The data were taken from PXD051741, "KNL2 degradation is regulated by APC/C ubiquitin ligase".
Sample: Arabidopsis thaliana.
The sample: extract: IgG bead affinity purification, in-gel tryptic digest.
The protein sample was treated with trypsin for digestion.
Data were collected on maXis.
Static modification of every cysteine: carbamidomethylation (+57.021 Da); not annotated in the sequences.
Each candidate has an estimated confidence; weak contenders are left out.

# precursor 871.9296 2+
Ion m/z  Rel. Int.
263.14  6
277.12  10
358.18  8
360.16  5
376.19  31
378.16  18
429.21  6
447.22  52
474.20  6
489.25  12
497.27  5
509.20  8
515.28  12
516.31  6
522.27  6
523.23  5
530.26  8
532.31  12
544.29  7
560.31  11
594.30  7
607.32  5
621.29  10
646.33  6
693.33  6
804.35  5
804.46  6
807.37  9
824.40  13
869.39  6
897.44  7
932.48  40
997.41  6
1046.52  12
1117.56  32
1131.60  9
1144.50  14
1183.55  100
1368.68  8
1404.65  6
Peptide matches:
#1 EFVAIPAGSWYNFNK 0.90
PTMs: none | Formula: C84H115N19O22 | Matched intensity: 44% | Neutral mass: 1741.845 Da
Peak assignments:
y4: 522.27
y10: 1183.55
b2: 277.12
b3: 376.19
b4: 447.22
b5: 560.31
b3-H2O: 358.18
b4-H2O: 429.21
a5: 532.31